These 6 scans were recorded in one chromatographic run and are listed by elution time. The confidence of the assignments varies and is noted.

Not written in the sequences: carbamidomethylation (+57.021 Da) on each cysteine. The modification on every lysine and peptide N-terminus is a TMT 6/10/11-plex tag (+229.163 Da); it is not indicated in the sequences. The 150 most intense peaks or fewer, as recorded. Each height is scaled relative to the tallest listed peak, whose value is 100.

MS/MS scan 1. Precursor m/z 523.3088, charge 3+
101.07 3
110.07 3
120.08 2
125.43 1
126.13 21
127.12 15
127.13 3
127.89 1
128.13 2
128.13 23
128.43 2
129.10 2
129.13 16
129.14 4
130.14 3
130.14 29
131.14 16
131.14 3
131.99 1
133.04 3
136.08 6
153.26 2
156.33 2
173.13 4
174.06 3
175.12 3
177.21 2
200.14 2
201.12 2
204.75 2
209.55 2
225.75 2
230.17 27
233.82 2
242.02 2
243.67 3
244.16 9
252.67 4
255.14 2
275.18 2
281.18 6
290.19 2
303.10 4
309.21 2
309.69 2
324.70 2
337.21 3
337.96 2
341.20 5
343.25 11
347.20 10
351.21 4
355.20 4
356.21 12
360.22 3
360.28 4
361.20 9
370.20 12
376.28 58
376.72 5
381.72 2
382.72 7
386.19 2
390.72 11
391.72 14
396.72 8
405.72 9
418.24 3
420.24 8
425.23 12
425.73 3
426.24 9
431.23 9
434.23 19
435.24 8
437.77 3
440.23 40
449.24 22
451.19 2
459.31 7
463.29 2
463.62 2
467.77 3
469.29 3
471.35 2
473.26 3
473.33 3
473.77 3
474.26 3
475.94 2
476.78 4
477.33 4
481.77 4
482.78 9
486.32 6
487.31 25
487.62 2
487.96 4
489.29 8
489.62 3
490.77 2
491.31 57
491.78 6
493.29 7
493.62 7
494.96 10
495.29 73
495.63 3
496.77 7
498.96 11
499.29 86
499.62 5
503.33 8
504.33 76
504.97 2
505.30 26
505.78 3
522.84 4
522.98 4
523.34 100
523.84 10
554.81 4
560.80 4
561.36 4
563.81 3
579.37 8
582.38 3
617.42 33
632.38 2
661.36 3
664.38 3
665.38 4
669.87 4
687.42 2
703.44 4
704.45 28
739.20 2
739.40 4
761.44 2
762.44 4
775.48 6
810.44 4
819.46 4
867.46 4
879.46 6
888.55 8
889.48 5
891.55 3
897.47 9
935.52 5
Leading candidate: none found

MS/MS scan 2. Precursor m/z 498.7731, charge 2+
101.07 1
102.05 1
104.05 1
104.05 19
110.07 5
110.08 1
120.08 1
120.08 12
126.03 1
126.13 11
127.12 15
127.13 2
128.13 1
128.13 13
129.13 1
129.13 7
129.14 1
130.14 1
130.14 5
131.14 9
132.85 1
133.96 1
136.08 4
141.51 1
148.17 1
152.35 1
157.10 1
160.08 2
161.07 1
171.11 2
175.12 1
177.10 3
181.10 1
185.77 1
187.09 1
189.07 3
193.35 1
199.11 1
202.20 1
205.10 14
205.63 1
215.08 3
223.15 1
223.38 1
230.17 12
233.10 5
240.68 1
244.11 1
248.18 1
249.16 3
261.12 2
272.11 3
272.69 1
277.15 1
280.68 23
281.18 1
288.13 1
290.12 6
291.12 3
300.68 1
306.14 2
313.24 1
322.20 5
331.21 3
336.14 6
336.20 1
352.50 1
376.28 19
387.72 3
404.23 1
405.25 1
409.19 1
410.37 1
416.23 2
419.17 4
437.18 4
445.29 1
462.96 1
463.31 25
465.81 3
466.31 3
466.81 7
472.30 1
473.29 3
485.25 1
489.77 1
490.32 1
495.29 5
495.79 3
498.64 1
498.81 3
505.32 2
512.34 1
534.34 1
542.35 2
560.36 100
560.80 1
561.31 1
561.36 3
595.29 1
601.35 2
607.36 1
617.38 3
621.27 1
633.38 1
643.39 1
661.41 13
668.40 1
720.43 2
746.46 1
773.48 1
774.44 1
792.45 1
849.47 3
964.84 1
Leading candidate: unassigned

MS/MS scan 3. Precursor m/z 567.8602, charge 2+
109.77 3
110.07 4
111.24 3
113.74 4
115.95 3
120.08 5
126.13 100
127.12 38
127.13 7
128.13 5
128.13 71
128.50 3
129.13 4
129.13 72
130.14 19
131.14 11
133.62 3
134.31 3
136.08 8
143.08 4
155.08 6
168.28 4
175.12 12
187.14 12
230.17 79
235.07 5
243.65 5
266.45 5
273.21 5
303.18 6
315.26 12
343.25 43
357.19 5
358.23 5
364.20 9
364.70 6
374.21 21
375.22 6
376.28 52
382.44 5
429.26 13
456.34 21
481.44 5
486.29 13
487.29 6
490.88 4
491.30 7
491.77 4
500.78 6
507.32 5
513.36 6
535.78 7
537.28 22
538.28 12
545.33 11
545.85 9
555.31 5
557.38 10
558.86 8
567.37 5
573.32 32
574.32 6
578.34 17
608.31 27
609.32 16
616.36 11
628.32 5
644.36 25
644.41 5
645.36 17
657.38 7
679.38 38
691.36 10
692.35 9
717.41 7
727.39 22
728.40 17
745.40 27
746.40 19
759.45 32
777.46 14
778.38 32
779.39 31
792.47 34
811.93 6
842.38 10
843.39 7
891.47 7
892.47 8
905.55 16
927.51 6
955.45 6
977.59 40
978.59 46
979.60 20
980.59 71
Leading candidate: unknown

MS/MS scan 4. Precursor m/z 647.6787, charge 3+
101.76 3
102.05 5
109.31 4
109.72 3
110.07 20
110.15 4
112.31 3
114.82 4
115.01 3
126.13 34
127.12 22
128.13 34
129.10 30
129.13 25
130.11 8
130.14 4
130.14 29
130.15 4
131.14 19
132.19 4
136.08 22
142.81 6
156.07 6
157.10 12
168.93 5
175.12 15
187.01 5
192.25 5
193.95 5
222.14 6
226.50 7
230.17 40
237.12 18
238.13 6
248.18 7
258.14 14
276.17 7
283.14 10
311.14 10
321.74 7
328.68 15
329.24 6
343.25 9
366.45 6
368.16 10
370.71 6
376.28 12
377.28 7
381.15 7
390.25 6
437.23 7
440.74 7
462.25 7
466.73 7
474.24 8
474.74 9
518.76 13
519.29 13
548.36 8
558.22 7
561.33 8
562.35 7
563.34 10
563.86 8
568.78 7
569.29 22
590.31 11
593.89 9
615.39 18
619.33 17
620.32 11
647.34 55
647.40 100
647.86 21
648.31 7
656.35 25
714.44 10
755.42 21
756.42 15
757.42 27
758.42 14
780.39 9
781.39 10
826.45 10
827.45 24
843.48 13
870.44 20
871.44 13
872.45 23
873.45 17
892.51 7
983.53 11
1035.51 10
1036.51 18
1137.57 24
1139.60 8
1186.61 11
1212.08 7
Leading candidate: unassigned

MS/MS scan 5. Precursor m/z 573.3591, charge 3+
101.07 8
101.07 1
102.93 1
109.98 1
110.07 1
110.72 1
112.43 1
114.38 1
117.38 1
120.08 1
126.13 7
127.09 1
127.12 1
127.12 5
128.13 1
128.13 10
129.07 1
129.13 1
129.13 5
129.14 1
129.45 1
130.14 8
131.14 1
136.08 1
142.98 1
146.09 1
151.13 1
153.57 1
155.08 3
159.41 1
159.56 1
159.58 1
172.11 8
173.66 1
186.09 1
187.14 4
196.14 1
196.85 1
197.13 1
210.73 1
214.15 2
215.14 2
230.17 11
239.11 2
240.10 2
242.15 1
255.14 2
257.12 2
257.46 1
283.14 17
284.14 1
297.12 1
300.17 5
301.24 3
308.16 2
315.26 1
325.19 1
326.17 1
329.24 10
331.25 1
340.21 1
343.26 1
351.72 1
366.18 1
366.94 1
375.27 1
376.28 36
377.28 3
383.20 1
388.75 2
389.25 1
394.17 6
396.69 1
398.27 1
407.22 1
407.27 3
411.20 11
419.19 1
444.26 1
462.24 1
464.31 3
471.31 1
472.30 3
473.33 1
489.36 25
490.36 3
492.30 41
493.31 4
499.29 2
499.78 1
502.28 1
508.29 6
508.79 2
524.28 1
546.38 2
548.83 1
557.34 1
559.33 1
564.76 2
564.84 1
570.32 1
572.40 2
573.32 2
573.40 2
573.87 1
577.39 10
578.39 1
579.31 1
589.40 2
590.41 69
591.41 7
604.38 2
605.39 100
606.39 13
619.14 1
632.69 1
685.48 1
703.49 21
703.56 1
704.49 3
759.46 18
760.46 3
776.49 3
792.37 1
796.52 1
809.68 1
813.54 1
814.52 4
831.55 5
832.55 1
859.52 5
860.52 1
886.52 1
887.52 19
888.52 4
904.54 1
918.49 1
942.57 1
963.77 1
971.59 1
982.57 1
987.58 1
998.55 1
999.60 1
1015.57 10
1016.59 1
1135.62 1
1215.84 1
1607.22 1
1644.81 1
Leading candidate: VPQFQVSLLTK
Certainty: very low
Runners-up: VPQFQVSLTLK (very low)
Peak annotations, taking the likeliest candidate: Q immonium (101.07) | F immonium (120.08) | tag reporter (126.13) | tag reporter (127.12) | tag reporter (127.12) | tag reporter (128.13) | tag reporter (128.13) | tag reporter (129.13) | tag reporter (129.13) | tag reporter (129.14) | tag reporter (130.14) | tag reporter (131.14) | whole tag (230.17) | a1 (301.24) | b1 (329.24) | y1 (376.28) | y1 M+1 (377.28) | internal-FQVS (462.24) | y3-H2O (572.40) | y3 (590.41) | y3 M+1 (591.41) | y4-H2O (685.48) | y4 (703.49) | y4 M+1 (704.49) | a7 (987.58) | b7-NH3 (998.55) | b7 (1015.57) | b7 M+1 (1016.59)

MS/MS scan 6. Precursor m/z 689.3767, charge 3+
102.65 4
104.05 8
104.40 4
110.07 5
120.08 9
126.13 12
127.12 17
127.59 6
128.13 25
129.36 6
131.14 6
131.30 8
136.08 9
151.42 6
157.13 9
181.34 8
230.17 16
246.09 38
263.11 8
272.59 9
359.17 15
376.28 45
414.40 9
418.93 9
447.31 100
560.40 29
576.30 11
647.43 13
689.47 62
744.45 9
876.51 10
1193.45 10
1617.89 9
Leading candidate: no confident match

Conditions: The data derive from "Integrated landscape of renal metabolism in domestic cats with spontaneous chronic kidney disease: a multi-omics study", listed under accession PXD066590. The sample analysed here came from Felis catus. Peptides were generated by digestion with trypsin. Analysis was carried out on Orbitrap Fusion Lumos.